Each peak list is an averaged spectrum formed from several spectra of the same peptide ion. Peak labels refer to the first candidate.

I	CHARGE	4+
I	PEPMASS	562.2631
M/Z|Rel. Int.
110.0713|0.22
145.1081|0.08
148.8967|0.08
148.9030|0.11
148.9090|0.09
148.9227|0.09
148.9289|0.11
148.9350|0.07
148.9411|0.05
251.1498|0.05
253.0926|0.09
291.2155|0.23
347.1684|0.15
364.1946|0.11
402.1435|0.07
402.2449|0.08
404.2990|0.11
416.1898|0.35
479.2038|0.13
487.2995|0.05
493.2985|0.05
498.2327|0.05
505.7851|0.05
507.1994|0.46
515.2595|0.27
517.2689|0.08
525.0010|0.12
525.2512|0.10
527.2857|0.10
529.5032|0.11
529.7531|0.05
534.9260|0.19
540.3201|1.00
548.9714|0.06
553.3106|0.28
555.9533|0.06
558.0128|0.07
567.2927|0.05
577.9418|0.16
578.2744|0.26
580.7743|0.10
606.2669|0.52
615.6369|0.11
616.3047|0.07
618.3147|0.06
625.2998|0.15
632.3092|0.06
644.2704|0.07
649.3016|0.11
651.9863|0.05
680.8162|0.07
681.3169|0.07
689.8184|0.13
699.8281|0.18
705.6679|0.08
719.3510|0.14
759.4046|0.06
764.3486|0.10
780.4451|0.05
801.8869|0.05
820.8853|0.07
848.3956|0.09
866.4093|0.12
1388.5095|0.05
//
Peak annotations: 110.0713 -> Imm-H, 145.1081 -> intact tag, 347.1684 -> b2, 402.1435 -> y3, 479.2038 -> a3, 507.1994 -> b3, 517.2689 -> K(+144.10)ED internal, 534.9260 -> b11+++, 577.9418 -> b12+++, 578.2744 -> a4, 580.7743 -> y8++, 606.2669 -> b4, 615.6369 -> b13+++, 644.2704 -> y5, 649.3016 -> y9++, 699.8281 -> y10++, 719.3510 -> b5, 764.3486 -> y11++, 801.8869 -> b11++, 820.8853 -> y12++, 848.3956 -> b6, 866.4093 -> b12++
Likeliest peptide: (+144.10)-SDC(+57.02)VIETHK(+144.10)EDELHDM
How sure: 0.99
Alternative assignments: none close
Elemental formula: C87[13C]6H148N24[15N]2O34S2; Calculated monoisotopic mass: 2245.0235 Da; Bond coverage: 10 of 15; Protein: Ferredoxin, apicoplast (FD, Q8IED5); Taxon: Plasmodium falciparum

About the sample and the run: The biological source of the sample is Plasmodium falciparum. Fragmentation = HCD.